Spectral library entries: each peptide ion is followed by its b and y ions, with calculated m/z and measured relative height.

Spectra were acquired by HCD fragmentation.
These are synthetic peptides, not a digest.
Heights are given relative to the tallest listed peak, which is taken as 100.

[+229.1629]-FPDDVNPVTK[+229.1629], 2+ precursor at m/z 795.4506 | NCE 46
(376.276, 54) = y1;(377.239, 100) = b1;(474.291, 3) = b2;(477.323, 68) = y2;(576.392, 11) = y3;(589.318, 34) = b3;(673.445, 55) = y4;(704.345, 97) = b4
(787.488, 8) = y5;(803.414, 9) = b5;(886.556, 2) = y6;(917.457, 14) = b6;(1014.509, 2) = b7

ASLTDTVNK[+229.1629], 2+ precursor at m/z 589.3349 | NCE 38
(159.076, 7) = b2;(272.160, 3) = b3;(373.208, 6) = b4;(376.276, 39) = y1;(488.235, 1) = b5;(490.319, 100) = y2;(589.387, 47) = y3;(690.435, 41) = y4
(805.462, 38) = y5;(906.509, 22) = y6

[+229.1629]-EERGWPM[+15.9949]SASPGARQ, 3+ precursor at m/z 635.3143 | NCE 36
(147.076, 47) = y1;(264.648, 27) = y5++;(303.178, 7) = y2;(308.164, 6) = y6++;(322.682, 53) = b3++;(351.193, 37) = b4++;(359.213, 31) = b1;(374.215, 4) = y3
(431.236, 28) = y4;(444.232, 48) = b5++;(488.255, 20) = b2;(492.759, 25) = b6++;(509.243, 34) = y10++;(528.289, 100) = y5;(566.276, 13) = b7++;(609.792, 11) = b8++
(615.321, 57) = y6;(644.357, 5) = b3;(645.311, 23) = b9++;(686.358, 54) = y7;(688.827, 32) = b10++;(701.378, 4) = b4;(708.844, 4) = y13++;(765.864, 19) = b12++
(773.390, 57) = y8;(801.383, 11) = b13++;(887.457, 8) = b5;(920.425, 6) = y9;(1017.478, 7) = y10

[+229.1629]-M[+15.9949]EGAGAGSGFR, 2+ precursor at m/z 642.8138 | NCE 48
(175.119, 100) = y1;(322.187, 11) = y2;(379.209, 32) = y3;(466.241, 9) = y4;(506.248, 28) = b2;(523.262, 15) = y5;(594.299, 13) = y6;(651.321, 22) = y7
(691.328, 13) = b5;(722.358, 18) = y8;(762.365, 7) = b6;(779.379, 93) = y9;(908.422, 46) = y10;(963.440, 5) = b9

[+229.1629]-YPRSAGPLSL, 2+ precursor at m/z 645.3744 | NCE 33
(132.102, 1) = y1;(219.134, 5) = y2;(393.234, 7) = b1;(429.271, 1) = y4;(431.243, 2) = b6++;(479.769, 3) = b7++;(536.311, 6) = b8++;(579.827, 8) = b9++
(646.387, 100) = b3;(897.515, 5) = y9

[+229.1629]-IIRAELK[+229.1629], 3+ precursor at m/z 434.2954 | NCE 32
(245.184, 5) = y2++;(306.723, 39) = b3++;(342.242, 8) = b4++;(343.254, 32) = b1;(376.276, 100) = y1;(406.763, 45) = b5++;(423.274, 4) = y5++;(456.338, 23) = b2
(463.305, 10) = b6++;(479.816, 23) = y6++;(489.360, 83) = y2;(618.402, 22) = y3;(689.440, 35) = y4

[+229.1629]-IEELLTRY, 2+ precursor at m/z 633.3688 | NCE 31
(182.081, 12) = y1;(338.182, 5) = y2;(343.254, 38) = b1;(439.230, 8) = y3;(472.297, 29) = b2;(542.832, 82) = b7++;(601.339, 76) = b3;(665.398, 46) = y5
(714.424, 100) = b4;(794.441, 32) = y6;(827.508, 91) = b5;(923.483, 67) = y7;(928.555, 28) = b6

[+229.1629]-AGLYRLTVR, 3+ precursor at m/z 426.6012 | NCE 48
(175.119, 84) = y1;(274.187, 13) = y2;(301.207, 34) = b1;(358.229, 100) = b2;(375.235, 22) = y3;(395.742, 20) = b5++;(404.245, 1) = y6++;(452.284, 2) = b6++
(471.313, 49) = b3;(488.319, 21) = y4;(634.376, 9) = b4;(903.561, 2) = b6;(920.568, 1) = y7

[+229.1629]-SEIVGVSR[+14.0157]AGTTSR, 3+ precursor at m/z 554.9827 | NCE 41
(175.119, 70) = y1;(262.151, 9) = y2;(317.202, 15) = b1;(363.199, 8) = y3;(381.714, 4) = y7++;(446.245, 86) = b2;(464.246, 8) = y4;(503.275, 10) = y10++
(521.268, 42) = y5;(536.322, 6) = b8++;(552.810, 12) = y11++;(559.329, 100) = b3;(571.840, 3) = b9++;(592.305, 71) = y6;(600.351, 10) = b10++;(609.352, 28) = y12++
(650.875, 12) = b11++;(658.397, 30) = b4;(673.873, 14) = y13++;(701.399, 13) = b12++;(715.419, 91) = b5;(744.915, 39) = b13++;(814.487, 20) = b6;(849.454, 5) = y8
(901.519, 11) = b7

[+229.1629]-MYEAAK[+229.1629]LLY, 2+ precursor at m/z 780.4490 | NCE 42
(182.081, 2) = y1;(295.165, 2) = y2;(361.211, 100) = b1;(524.274, 46) = b2;(576.828, 67) = b6++;(633.370, 21) = b7++;(653.317, 89) = b3;(689.912, 5) = b8++
(724.354, 66) = b4;(765.507, 15) = y4;(795.391, 48) = b5;(836.544, 10) = y5;(907.581, 10) = y6;(1036.624, 10) = y7;(1199.687, 7) = y8

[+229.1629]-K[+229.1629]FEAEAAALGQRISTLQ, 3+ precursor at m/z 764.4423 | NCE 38
(147.076, 36) = y1;(260.160, 14) = y2;(294.218, 11) = b1++;(361.208, 1) = y3;(367.752, 7) = b2++;(432.273, 52) = b3++;(448.240, 2) = y4;(467.792, 23) = b4++
(532.313, 100) = b5++;(567.832, 86) = b6++;(587.428, 7) = b1;(603.350, 92) = b7++;(638.869, 70) = b8++;(695.411, 20) = b9++;(717.425, 4) = y6;(723.922, 8) = b10++
(734.497, 2) = b2;(787.951, 5) = b11++;(845.484, 4) = y7;(863.539, 5) = b3;(866.001, 5) = b12++;(902.505, 31) = y8;(922.543, 2) = b13++;(934.576, 3) = b4
(966.059, 4) = b14++;(1015.589, 19) = y9;(1016.583, 19) = b15++;(1063.619, 6) = b5;(1073.125, 5) = b16++;(1086.627, 18) = y10;(1134.656, 3) = b6;(1157.664, 14) = y11
(1205.693, 4) = b7;(1228.701, 11) = y12;(1276.730, 4) = b8;(1357.743, 5) = y13;(1389.814, 1) = b9;(1428.781, 4) = y14;(1704.891, 1) = y16